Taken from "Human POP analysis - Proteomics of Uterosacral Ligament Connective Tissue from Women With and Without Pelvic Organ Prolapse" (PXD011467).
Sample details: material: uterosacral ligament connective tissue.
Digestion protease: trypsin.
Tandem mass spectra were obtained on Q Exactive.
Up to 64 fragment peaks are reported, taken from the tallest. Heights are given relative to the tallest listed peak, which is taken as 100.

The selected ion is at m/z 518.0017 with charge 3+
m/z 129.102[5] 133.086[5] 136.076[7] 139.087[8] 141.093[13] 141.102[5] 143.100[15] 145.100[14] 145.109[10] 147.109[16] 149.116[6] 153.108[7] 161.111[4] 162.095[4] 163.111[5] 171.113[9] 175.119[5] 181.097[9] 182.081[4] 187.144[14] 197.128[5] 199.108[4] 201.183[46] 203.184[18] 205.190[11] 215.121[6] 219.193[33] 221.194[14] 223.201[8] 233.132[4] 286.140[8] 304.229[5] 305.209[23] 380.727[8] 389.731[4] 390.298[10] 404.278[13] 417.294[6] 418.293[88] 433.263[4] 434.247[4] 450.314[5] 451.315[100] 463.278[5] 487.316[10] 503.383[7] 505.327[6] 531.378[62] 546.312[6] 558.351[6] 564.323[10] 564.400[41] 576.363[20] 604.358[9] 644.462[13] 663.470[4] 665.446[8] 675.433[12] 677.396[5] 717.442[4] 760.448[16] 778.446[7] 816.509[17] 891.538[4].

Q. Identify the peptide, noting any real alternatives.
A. [iTRAQ8plex]-LIIGDATLK[iTRAQ8plex]
ID confidence: confident, 99%
Other possibilities: nothing close

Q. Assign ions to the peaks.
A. 451.315 y1+; 564.400 y2+; 665.446 y3+; 418.293 b1+; 531.378 b2+; 644.462 b3+; 816.509 b5+; 390.298 a1+; 503.383 a2+; 286.140 IGD internal; 305.209 cleaved tag

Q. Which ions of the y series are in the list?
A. y1, y2 and y3.